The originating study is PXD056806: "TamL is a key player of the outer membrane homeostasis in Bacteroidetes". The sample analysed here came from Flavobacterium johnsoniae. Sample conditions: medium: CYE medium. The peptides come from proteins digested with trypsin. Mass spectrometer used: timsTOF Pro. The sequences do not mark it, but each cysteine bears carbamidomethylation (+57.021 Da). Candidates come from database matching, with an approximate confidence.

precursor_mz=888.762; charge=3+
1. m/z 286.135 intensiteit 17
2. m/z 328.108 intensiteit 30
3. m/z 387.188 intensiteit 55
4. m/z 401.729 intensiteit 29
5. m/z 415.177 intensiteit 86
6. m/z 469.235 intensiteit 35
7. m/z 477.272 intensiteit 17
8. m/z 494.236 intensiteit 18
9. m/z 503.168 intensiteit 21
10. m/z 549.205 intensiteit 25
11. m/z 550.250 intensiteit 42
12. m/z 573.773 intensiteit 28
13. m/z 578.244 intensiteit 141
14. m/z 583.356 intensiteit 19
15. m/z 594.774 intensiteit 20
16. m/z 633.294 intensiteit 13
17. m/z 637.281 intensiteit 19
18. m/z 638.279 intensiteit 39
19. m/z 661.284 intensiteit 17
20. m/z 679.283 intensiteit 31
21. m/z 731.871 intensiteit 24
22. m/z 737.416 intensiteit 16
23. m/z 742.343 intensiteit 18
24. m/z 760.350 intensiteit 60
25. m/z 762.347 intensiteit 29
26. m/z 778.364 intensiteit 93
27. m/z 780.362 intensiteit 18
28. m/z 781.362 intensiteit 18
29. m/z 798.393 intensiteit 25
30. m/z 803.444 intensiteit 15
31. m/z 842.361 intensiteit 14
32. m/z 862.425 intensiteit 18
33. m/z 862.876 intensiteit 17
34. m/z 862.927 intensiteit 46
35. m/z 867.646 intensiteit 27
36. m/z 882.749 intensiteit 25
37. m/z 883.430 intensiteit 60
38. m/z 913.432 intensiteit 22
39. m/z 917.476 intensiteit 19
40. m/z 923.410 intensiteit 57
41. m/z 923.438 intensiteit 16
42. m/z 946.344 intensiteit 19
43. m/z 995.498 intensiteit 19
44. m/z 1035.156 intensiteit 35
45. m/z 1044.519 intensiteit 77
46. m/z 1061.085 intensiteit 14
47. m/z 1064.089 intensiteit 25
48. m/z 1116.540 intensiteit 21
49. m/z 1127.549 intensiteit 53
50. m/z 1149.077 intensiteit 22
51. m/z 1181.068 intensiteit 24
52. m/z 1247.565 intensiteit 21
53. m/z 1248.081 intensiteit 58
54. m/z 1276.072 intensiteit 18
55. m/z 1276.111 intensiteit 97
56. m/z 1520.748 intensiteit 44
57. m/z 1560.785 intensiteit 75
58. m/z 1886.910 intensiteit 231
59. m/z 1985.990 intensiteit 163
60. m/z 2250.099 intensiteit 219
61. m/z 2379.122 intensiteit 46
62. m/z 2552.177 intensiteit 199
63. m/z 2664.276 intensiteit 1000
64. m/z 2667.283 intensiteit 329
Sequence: IGDEYTVYYTSILNDDDSSPLRK, 99%
Mods: none
Formula: C117H178N28O43
Calculated monoisotopic mass: 2663.2603 Da
Intensity explained: 64%
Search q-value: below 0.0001
Labelled peaks: precursor (2664.276), y16 (1886.910), y19 (2250.099), y17 (1985.990), b5 (578.244), y22++ (1276.111), b7 (778.364), b4 (415.177), y14 (1560.785), b7-H2O (760.350), b8-H2O (923.410), a4 (387.188), y20 (2379.122), a5 (550.250), b6 (679.283), y7++ (401.729), y10++ (573.773), precursor-H2O+++ (882.749), y20-H2O++ (1181.068), y19-H2O++ (1116.540), y21++ (1247.565), y8 (917.476), y5-NH3 (583.356), y15++ (862.425), b3 (286.135), b6-H2O (661.284)